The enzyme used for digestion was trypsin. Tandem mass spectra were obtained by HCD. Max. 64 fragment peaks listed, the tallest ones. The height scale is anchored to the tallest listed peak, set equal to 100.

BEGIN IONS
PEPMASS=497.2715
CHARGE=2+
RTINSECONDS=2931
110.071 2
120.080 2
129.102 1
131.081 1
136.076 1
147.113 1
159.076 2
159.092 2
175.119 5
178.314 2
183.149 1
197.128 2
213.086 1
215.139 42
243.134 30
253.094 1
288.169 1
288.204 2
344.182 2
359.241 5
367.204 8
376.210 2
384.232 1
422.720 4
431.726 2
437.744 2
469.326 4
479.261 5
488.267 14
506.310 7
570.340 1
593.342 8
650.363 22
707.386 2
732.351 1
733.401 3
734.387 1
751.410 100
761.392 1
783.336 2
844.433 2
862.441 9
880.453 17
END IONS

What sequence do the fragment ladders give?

The precursor m/z of 497.2715 at charge 2+ translates to a neutral mass of 992.528 Da.

y ladder as read from the C-terminus, with water plus a proton (19.018) as the base:
y1 175.119: +156.101 = R
y2 288.204: +113.085 = L/I
y3 359.241: +71.037 = A
y4 506.310: +147.069 = F
y5 593.342: +87.032 = S
y6 650.363: +57.021 = G
y7 751.410: +101.047 = T
y8 880.453: +129.043 = E
Taking the last y ion from MH+ leaves 113.08 = L/I

b series, read from the N-terminus, beginning at a proton (1.007):
b2 243.134: +242.127 = possibly E + L/I, or K + N
b3 344.182: +101.048 = T

Result: LETGSFALR, 992.529 Da (calculated). These steps cannot tell L from I.

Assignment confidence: almost certain
Matched peaks: 751.410 y7; 215.139 a2; 243.134 b2; 650.363 y6; 880.453 y8; 488.267 precursor-H2O++; 862.441 y8-H2O; 593.342 y5; 367.204 y7-H2O++; 506.310 y4; 359.241 y3; 175.119 y1; 733.401 y7-H2O; 376.210 y7++; 344.182 b3; 120.080 Imm-F; 288.204 y2; 159.076 internal-TG; 431.726 y8-H2O++; 131.081 internal-TG-CO; 734.387 y7-NH3; 288.169 y5-H2O++